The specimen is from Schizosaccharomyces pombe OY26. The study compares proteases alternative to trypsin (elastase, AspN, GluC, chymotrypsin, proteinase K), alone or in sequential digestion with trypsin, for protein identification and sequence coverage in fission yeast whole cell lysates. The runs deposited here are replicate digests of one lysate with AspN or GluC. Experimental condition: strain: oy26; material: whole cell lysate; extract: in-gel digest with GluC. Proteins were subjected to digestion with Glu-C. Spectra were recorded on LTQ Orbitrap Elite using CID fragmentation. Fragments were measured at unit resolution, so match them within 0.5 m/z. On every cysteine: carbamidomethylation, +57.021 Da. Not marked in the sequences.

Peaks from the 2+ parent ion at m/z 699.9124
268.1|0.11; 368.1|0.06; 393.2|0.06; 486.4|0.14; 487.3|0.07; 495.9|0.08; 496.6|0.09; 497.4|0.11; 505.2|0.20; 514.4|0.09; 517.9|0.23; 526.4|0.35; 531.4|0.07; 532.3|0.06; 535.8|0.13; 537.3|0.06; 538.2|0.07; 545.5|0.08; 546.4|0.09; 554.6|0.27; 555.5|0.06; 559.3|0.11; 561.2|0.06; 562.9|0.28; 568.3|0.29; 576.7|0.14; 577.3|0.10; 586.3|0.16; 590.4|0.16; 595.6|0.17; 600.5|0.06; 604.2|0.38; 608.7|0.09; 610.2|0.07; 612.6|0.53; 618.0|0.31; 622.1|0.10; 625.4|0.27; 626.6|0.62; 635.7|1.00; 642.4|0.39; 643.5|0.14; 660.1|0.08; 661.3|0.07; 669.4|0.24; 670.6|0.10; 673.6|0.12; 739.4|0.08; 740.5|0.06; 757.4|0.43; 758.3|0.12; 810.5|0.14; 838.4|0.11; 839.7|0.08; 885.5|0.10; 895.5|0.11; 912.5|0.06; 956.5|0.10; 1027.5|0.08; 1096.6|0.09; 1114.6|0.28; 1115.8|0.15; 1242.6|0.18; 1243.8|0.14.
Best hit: RKSAAKPVGRTVE
Posterior probability: 99%
Modified residues: none
Formula: C59H107N21O18
Error: -0.0 ppm
Matched intensity: 40%
Backbone bonds with an ion: 11 of 12
From protein: Ribosome-associated protein oga1 (oga1, O42914)
Position in protein: 184-196
Neutral mass: 1397.810 Da
Stretches of unproven order: T11-V12
Explained peaks: 268.1 -> b2-NH3+; 486.4 -> a5+ or y4-H2O+; 497.4 -> b5-NH3+; 514.4 -> b5+; 526.4 -> b10++; 561.2 -> y5+; 622.1 -> y12++; 625.4 -> b6-NH3+; 626.6 -> b12++; 642.4 -> b6+; 643.5 -> b6+ isotope; 660.1 -> y6+; 739.4 -> b7+; 757.4 -> y7+; 758.3 -> y7+ isotope; 838.4 -> b8+; 885.5 -> y8+; 895.5 -> b9+; 956.5 -> y9+; 1027.5 -> y10+; 1096.6 -> y11-H2O+; 1114.6 -> y11+; 1242.6 -> y12+; 1243.8 -> y12+ isotope